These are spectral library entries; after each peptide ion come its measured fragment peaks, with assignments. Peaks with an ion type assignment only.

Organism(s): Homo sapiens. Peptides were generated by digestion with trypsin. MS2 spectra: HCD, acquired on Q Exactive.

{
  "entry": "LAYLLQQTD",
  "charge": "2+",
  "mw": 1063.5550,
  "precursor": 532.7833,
  "mzs": [116.035, 134.045, 136.076, 157.133, 185.128, 217.082, 235.090, 345.141, 348.192, 363.151, 390.241, 433.280, 461.279, 473.199, 491.211, 523.777, 524.274, 574.362, 586.290, 604.295, 702.412, 717.372, 830.480, 862.436, 931.521],
  "intensities": [58, 313, 999, 267, 381, 107, 386, 123, 402, 120, 76, 89, 205, 127, 124, 110, 118, 139, 72, 78, 65, 51, 78, 55, 74],
  "label": ["y1-18", "y1", "imm. Y", "a2", "b2", "y2-18", "y2", "y3-18", "b3", "y3", "int. YLL", "a4", "b4", "y4-18", "y4", "p-18^2", "p-17^2", "b5", "y5-18", "y5", "b6", "y6", "b7", "y7-18", "b8"]
}
Probability: 0.99

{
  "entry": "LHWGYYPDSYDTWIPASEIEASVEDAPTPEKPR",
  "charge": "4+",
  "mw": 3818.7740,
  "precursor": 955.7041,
  "mzs": [110.071, 136.076, 141.102, 159.091, 169.097, 171.113, 175.119, 185.091, 199.107, 213.086, 215.138, 217.082, 223.154, 227.102, 238.118, 243.134, 251.150, 255.146, 256.128, 272.172, 282.108, 288.134, 300.119, 330.166, 355.199, 385.171, 400.267, 407.173, 437.230, 498.256, 578.206, 626.362, 627.296, 629.317, 657.314, 675.005, 712.698, 749.816, 750.317, 792.382, 820.374, 824.464, 833.851, 842.857, 890.394, 895.499, 899.399, 927.954, 951.200, 951.452, 951.700, 963.476, 1003.500, 1010.529, 1012.003, 1032.458, 1068.549, 1119.498, 1139.567, 1161.589, 1212.103, 1238.632, 1269.613, 1325.662, 1396.704, 1480.615, 1498.634, 1525.751, 1684.717, 1797.814],
  "intensities": [144, 224, 100, 476, 103, 25, 64, 22, 26, 64, 24, 60, 25, 31, 32, 28, 137, 24, 65, 86, 23, 33, 42, 22, 38, 128, 54, 25, 57, 48, 65, 89, 28, 30, 49, 167, 35, 60, 63, 33, 166, 130, 66, 153, 53, 187, 223, 42, 25, 71, 76, 29, 28, 53, 999, 23, 170, 25, 73, 67, 24, 44, 30, 62, 58, 30, 45, 51, 26, 33],
  "label": ["imm. H", "imm. Y", "int. PA-28", "imm. W", "int. PA", "int. PT-28", "y1", "int. PD-28", "int. PT", "int. PD", "int. EI-28", "int. DT", "a2", "int. PE", "int. PAS-18", "int. EI", "b2", "y2-17", "int. PAS", "y2", "int. PDS-18", "int. TW", "int. PDS", "int. SEI", "y6-18^2", "int. PASE", "y3", "int. WGY", "b3", "int. PASEI", "int. PDSYD", "y5", "int. PASEIE", "a5", "b5", "y19^3", "y20^3", "b12^2", "b12^2 isotope", "a6", "b6", "y7", "b13-18^2", "b13^2", "b14-18^2", "y8", "b14^2", "y17^2", "p-18^4", "p-17^4", "p-17^4 isotope", "y18^2", "y19-17^2", "y9", "y19^2", "b8", "y20^2", "b9", "y10", "y21^2", "y22^2", "y11", "y23^2", "y12", "y13", "b12-18", "b12", "y14", "b13", "b14"]
}
Probability: 0.90